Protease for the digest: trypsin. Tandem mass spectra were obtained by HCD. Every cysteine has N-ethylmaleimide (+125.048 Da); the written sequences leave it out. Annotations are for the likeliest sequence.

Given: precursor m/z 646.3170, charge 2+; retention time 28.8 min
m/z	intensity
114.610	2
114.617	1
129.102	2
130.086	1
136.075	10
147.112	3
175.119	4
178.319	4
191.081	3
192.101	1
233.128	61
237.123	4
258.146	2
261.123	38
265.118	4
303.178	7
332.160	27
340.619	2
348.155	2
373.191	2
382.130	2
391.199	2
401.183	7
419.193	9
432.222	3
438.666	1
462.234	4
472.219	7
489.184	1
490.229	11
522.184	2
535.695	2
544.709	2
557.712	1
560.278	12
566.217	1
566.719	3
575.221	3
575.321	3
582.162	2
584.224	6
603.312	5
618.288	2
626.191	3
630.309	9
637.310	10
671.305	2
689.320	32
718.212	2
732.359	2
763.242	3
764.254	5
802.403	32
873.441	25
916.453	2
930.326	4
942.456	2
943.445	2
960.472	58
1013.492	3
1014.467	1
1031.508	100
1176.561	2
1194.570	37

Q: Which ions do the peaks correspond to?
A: 175.119 (y1 +R), 303.178 (y2 +Q), 432.222 (y3 +E), 560.278 (y4 +Q), 689.320 (y5 +E), 802.403 (y6 +I), 873.441 (y7 +A), 960.472 (y8 +S), 1031.508 (y9 +A), 1194.570 (y10 +Y), 261.123 (b2 +PY), 332.160 (b3 +A), 419.193 (b4 +S), 490.229 (b5 +A), 603.312 (b6 +I), 732.359 (b7 +E), 671.305 (y5-H2O), 942.456 (y8-H2O), 943.445 (y8-NH3), 1013.492 (y9-H2O), 1176.561 (y10-H2O), 401.183 (b4-H2O), 472.219 (b5-H2O), 233.128 (a2), 391.199 (a4), 462.234 (a5), 575.321 (a6), 637.310 (precursor-H2O++), 136.075 (immonium Y)

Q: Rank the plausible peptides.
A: PYASAIEQEQR
Assignment confidence: 99%